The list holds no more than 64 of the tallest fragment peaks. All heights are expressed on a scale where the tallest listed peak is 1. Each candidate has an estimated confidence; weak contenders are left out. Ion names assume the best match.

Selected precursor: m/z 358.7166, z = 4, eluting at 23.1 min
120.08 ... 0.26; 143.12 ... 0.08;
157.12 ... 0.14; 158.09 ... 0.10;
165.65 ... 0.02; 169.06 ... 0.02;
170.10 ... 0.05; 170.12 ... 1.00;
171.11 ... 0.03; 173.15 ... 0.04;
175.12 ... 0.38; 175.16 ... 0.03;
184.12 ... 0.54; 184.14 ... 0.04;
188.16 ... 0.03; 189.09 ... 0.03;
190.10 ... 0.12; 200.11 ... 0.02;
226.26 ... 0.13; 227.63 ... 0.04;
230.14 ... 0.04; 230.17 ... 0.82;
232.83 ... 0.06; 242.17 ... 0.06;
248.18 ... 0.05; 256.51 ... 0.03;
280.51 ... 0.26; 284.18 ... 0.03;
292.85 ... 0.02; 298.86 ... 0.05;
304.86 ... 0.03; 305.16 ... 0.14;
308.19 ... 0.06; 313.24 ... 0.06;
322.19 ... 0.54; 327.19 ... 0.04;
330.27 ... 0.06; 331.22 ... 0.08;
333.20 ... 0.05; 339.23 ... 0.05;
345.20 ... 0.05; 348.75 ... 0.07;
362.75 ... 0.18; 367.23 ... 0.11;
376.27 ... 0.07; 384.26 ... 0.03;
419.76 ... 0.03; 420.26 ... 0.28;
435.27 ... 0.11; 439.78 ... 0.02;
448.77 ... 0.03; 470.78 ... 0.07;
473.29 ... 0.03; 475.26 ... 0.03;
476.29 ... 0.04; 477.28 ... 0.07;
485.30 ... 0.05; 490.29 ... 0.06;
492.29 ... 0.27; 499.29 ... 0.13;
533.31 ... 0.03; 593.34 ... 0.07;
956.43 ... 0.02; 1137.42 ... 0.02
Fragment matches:
y1 175.12
y2 322.19
y3 435.27
y4 492.29
y5 593.34
y7^2+ 533.31
b1 367.23
b1^2+ 184.12
b2^2+ 362.75
b2^3+ 242.17
b3^2+ 420.26
b3^3+ 280.51
b4^2+ 470.78
b5^2+ 499.29
b5^3+ 333.20
y1-NH3 158.09
y2-NH3 305.16
y4-NH3 475.26
b5-H2O^2+ 490.29
a1 339.23
int(GI-CO) 143.12
int(GI) 171.11
int(K(+229.16)D) 473.29
imm. F 120.08
cleaved tag 230.17
Possible sequences:
  (+229.16)-HK(+229.16)DTGIFR: secure, 99%
PTMs: a TMT 6/10/11-plex tag on the N-terminus and a TMT 6/10/11-plex tag on K2
Molecular formula: C59[13C]8H108N16[15N]2O16
Intensity explained: 62%
Bond coverage: 7 of 7
Protein: AMSH-like protease (STAMBPL1, Q96FJ0)
Residues: 383-390
Residues whose order the peaks leave open: none

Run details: Taxon: Homo sapiens. Recorded for this sample: strain: SaOS-2; material: osteosarcoma cells; tmt mix: MST4 overexpression and empty vector control, three replicates each. The proteins underwent trypsin digestion. Fragmentation was carried out by HCD, with Orbitrap Fusion as the instrument.